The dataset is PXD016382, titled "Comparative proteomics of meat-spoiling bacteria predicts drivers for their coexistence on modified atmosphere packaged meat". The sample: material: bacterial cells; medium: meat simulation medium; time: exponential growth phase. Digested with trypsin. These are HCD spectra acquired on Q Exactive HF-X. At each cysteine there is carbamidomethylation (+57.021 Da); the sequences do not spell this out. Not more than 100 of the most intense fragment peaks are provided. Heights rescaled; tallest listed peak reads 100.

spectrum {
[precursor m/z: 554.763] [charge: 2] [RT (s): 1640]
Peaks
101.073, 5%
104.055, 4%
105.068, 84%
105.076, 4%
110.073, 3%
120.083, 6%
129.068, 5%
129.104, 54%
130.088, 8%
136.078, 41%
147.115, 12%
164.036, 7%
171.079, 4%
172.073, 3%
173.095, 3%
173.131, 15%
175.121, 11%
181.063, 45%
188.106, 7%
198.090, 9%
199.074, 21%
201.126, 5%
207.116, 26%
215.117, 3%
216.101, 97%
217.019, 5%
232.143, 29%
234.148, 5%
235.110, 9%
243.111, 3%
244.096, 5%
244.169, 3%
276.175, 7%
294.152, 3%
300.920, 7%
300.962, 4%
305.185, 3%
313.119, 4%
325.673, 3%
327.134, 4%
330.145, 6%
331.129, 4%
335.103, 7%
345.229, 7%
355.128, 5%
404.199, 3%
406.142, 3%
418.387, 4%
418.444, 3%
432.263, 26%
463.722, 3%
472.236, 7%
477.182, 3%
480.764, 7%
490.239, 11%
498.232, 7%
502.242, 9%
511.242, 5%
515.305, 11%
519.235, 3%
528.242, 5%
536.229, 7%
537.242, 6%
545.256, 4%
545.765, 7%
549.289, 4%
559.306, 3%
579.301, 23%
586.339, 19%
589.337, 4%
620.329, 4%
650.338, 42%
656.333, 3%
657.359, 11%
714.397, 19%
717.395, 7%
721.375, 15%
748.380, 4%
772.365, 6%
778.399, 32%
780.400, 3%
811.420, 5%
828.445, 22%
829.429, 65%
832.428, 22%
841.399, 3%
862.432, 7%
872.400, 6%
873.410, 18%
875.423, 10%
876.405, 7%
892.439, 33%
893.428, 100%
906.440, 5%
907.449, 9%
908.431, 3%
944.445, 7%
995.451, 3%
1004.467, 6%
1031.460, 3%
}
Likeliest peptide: SQN(+0.98)GAAM(+15.99)SIGR [99%]
Modifications: deamidation on N3 and oxidation on M7; Monoisotopic mass: 1107.4979 Da; Neutral mass: 1107.511 Da
Peak assignments: 101.073: Q immonium, 104.055: M immonium, 175.121: y(1), 188.106: a(2), 198.090: b(2)-H2O, 199.074: b(2)-NH3, 215.117: y(2)-NH3, 216.101: b(2), 232.143: y(2), 244.096: int N(+0.98)GA, 313.119: b(3)-H2O, 325.673: y(6) 2+, 331.129: b(3), 345.229: y(3), 432.263: y(4), 502.242: y(10)-H2O 2+, 511.242: y(10) 2+, 579.301: y(5), 586.339: y(6)-CH4SO, 650.338: y(6), 714.397: y(8)-CH4SO, 721.375: y(7), 778.399: y(8), 829.429: y(9)-CH4SO, 875.423: y(9)-H2O, 876.405: y(9)-NH3, 893.428: y(9), 1004.467: y(10)-NH3